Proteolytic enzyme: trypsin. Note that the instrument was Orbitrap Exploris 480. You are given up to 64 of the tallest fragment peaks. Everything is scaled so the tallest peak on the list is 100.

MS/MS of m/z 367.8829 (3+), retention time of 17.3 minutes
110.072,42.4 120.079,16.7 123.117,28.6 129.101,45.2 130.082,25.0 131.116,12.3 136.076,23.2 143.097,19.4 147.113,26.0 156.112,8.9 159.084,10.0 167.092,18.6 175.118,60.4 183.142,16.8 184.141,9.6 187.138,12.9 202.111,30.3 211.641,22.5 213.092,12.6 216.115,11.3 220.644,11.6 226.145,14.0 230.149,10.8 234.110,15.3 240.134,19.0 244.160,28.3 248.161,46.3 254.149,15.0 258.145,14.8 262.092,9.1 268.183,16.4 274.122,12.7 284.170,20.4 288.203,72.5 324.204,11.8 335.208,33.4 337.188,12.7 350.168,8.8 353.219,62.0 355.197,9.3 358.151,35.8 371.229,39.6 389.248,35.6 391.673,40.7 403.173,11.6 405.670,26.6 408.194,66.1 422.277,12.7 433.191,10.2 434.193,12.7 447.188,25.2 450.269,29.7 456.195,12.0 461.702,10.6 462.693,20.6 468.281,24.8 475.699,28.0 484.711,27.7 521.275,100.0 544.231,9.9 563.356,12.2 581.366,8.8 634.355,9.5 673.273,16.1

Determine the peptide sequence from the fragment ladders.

Neutral mass 1100.627 Da (precursor m/z 367.8829, 3+).

The y series goes from the C-terminus, and its starting value is water plus a proton (19.018):
y1 147.113: +128.095 = K
y2 248.161: +101.048 = T
y3 408.194: +160.033 = C(+57.02)
y4 521.275: +113.081 = L/I
y5 634.355: +113.080 = L/I
Step from the last y ion to MH+: 467.28 = residues not identified by this step

Reading the b ions from the N-terminus, with a proton (1.007) as the start:
b2 258.145: +257.138 = perhaps E + K, or R + T (order unknown)
b3 371.229: +113.084 = L/I
b4 468.281: +97.052 = P
b5 581.366: +113.085 = L/I

Together the steps give [257.138]LPLLC(+57.02)TK, with each open stretch written as its mass. Each L may be isoleucine.

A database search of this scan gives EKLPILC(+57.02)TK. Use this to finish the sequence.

257.138 = EK (calculated 257.138)
The whole peptide comes to 1100.626 Da, against 1100.627 measured.

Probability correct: 99%
Identified fragments:
y1-H2O+	129.101
y1+	147.113
a2+	230.149
b2-H2O+	240.134
y2+	248.161
b2+	258.145
b3-H2O+	353.219
b3+	371.229
y3+	408.194
b4-H2O+	450.269
b4+	468.281
y4+	521.275
b5-H2O+	563.356
b5+	581.366
y5+	634.355